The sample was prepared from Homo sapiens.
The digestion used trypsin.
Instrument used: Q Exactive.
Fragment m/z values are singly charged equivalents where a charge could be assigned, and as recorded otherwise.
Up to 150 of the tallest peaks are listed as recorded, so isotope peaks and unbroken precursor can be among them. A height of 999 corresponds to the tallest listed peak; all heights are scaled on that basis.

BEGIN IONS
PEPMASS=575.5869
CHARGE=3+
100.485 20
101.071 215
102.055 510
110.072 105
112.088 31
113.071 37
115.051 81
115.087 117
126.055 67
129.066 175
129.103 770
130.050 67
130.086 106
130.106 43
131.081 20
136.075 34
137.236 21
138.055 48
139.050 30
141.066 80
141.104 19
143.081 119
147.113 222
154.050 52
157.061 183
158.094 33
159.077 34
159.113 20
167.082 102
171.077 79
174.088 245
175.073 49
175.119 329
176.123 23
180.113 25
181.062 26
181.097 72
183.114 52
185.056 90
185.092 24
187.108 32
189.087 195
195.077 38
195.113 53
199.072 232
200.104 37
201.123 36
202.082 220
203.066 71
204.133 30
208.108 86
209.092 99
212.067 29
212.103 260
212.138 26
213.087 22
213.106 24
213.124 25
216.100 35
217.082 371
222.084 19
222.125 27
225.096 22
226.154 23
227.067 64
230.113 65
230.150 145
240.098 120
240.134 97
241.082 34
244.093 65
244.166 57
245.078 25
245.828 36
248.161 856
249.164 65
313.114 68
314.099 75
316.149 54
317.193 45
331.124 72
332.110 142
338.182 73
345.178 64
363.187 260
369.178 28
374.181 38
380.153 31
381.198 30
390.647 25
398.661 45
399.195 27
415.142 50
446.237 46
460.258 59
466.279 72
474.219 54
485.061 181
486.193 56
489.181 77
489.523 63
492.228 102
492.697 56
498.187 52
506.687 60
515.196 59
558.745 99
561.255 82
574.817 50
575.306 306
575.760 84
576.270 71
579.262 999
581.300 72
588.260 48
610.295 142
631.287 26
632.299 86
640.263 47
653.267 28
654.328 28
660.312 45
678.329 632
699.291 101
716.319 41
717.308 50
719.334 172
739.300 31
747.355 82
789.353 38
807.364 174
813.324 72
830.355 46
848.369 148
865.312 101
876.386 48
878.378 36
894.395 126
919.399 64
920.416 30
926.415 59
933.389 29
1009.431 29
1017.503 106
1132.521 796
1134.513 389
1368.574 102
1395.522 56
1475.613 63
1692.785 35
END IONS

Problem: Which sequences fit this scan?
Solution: NSEKEQDSEVSEDTK
Match confidence: high

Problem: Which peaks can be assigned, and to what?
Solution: Imm-Q = 101.071 | Imm-E = 102.055 | y1-H2O = 129.103 | y1-NH3 = 130.086 | y1-H2O iso1 = 130.106 | y1 = 147.113 | a2 = 174.088 | b2-NH3 = 185.056 | b2 = 202.082 | b4(2+) = 230.113 | y2-H2O = 230.150 | y2 = 248.161 | y2 iso1 = 249.164 | b3-H2O = 313.114 | b3-NH3 = 314.099 | int(SEV) = 316.149 | b3 = 331.124 | int(DSE) = 332.110 | y3-H2O = 345.178 | y3 = 363.187 | y4-H2O = 474.219 | y4 = 492.228 | y5-H2O = 561.255 | y5 = 579.262 | b5 = 588.260 | y6-H2O = 660.312 | y6 = 678.329 | b6-NH3 = 699.291 | b6 = 716.319 | b13(2+) = 739.300 | y7-H2O = 789.353 | y7 = 807.364 | y8-H2O = 876.386 | y8 = 894.395 | y9 = 1009.431

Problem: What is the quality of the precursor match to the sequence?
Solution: The m/z calculates to 575.5868, so the error is +0.3 ppm.

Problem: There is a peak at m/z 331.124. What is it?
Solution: The ion b3 accounts for m/z 331.124: the first 3 residues (NSE), charge 1+.

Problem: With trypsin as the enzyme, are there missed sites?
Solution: Missed sites: 1, after K4.